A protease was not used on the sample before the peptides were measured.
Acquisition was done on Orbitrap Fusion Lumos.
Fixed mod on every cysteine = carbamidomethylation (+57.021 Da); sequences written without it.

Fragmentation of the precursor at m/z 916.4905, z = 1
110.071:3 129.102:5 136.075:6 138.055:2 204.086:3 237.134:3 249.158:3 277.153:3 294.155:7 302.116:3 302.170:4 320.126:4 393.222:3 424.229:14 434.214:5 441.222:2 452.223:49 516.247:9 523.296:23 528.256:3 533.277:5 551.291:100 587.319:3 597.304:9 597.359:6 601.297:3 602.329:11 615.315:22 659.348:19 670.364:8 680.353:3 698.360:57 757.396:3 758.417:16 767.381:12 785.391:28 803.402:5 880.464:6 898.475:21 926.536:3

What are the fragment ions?
y(5) (602.329); y(6) (659.348); y(7) (758.417); b(5) (452.223); b(6) (551.291); b(7) (698.360); b(8) (785.391); b(5)-H2O (434.214); b(6)-H2O (533.277); b(7)-H2O (680.353); b(8)-H2O (767.381); a(5) (424.229); a(6) (523.296); a(7) (670.364); a(8) (757.396); precursor-H2O (898.475); int HV (237.134); int VGH (294.155); int VGHV (393.222); int GHVF (441.222); imm(H) (110.071)

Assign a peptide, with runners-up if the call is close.
1. SAVGHVFSL (99%)